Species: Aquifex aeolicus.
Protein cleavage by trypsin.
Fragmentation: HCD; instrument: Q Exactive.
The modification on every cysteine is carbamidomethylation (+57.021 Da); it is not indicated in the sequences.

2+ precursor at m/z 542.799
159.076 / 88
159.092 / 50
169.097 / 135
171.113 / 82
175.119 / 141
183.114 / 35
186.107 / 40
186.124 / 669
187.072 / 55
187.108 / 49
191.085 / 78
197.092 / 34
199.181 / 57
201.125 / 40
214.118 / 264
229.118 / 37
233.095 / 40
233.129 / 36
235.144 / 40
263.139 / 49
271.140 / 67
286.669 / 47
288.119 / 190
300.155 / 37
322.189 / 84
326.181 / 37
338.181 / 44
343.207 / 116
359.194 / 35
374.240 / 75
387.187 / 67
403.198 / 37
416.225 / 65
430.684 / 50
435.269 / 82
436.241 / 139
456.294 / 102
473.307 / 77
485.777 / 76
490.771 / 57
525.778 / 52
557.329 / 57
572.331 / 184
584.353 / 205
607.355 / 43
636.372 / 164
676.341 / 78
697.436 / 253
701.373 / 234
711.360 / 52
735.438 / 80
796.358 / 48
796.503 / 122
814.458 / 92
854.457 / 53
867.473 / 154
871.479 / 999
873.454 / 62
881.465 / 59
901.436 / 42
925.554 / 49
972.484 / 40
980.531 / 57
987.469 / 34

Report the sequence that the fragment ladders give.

Neutral mass 1083.583 Da (precursor m/z 542.799, 2+).

y series (read from the C-terminus; start 19.018, water plus a proton):
y1 175.119: +156.101 = R
y2 322.189: +147.070 = F
y3 435.269: +113.080 = L/I
y4 572.331: +137.062 = H
y5 701.373: +129.042 = E
y6 814.458: +113.085 = L/I
y7 871.479: +57.021 = G
Between the last y ion and the whole peptide (MH+): 213.11 = a gap consistent with G + R, or N + V

Starting from a proton (1.007), the b series reads from the N-terminus:
b2 214.118: +213.111 = a gap consistent with G + R, or N + V
b3 271.140: +57.022 = G

The steps fix <213.111>GLEHLFR, where a mass stands for residues that they leave open. Each L may be isoleucine.

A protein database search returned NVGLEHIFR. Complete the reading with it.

- NV: calculated 213.111, observed 213.111
Calculated mass 1083.583 Da; observed 1083.583 Da.

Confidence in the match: 99%
Peak annotations: 871.48 is y7 | 186.12 is a2 | 214.12 is b2 | 701.37 is y5 | 572.33 is y4 | 175.12 is y1 | 436.24 is y7 2+ | 814.46 is y6 | 322.19 is y2 | 171.11 is int. GL | 435.27 is y3 | 485.78 is y8 2+ | 271.14 is b3 | 854.46 is y7-NH3 | 286.67 is y4 2+ | 300.16 is int. GLE | 197.09 is b2-NH3